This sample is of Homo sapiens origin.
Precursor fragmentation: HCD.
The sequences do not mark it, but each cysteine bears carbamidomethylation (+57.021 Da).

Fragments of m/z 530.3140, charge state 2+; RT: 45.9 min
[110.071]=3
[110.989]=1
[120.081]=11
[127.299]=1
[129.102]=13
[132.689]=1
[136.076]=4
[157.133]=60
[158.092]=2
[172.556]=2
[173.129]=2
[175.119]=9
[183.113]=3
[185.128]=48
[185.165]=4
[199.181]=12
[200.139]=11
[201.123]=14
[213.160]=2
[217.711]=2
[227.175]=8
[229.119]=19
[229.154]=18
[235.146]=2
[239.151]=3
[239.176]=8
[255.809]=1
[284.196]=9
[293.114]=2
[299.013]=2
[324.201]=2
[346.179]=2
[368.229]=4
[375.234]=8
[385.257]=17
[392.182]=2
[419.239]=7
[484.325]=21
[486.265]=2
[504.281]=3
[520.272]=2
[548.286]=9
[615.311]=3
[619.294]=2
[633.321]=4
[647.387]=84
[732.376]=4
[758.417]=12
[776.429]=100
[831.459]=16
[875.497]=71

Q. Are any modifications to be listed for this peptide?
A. Nope.

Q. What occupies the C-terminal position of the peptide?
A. L/I = leucine or isoleucine.

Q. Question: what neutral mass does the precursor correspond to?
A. A neutral mass of 1058.613 Da follows from (m/z − 1.00728) × 2.

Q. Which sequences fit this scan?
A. ALVEYVRPL [very high, 99%]

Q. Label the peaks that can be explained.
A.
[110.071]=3 [unknown]
[110.989]=1 [unknown]
[120.081]=11 [unknown]
[127.299]=1 [unknown]
[129.102]=13 [unknown]
[132.689]=1 [unknown]
[136.076]=4 [imm Y]
[157.133]=60 [a2]
[158.092]=2 [unknown]
[172.556]=2 [unknown]
[173.129]=2 [unknown]
[175.119]=9 [unknown]
[183.113]=3 [unknown]
[185.128]=48 [b2]
[185.165]=4 [int(LV-CO)]
[199.181]=12 [unknown]
[200.139]=11 [unknown]
[201.123]=14 [int(VE-CO)]
[213.160]=2 [int(LV)]
[217.711]=2 [unknown]
[227.175]=8 [unknown]
[229.119]=19 [int(VE)]
[229.154]=18 [y2]
[235.146]=2 [unknown]
[239.151]=3 [unknown]
[239.176]=8 [unknown]
[255.809]=1 [unknown]
[284.196]=9 [b3]
[293.114]=2 [int(EY)]
[299.013]=2 [unknown]
[324.201]=2 [unknown]
[346.179]=2 [unknown]
[368.229]=4 [y3-NH3]
[375.234]=8 [unknown]
[385.257]=17 [y3]
[392.182]=2 [int(VEY)]
[419.239]=7 [int(YVR)]
[484.325]=21 [y4]
[486.265]=2 [unknown]
[504.281]=3 [unknown]
[520.272]=2 [unknown]
[548.286]=9 [unknown]
[615.311]=3 [unknown]
[619.294]=2 [unknown]
[633.321]=4 [unknown]
[647.387]=84 [y5]
[732.376]=4 [unknown]
[758.417]=12 [y6-H2O]
[776.429]=100 [y6]
[831.459]=16 [unknown]
[875.497]=71 [y7]

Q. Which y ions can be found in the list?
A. y2, y3, y4, y5, y6 and y7.

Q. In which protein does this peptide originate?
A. Exocyst complex component 3-like protein 2 (EXOC3L2, Q2M3D2), residues 624 to 632.

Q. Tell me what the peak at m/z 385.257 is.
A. Peak m/z 385.257 -> y3: the last 3 residues (RPL), charge 1+.

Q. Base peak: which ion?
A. The m/z 776.429 peak is y6, meaning the last 6 residues (EYVRPL), charge 1+.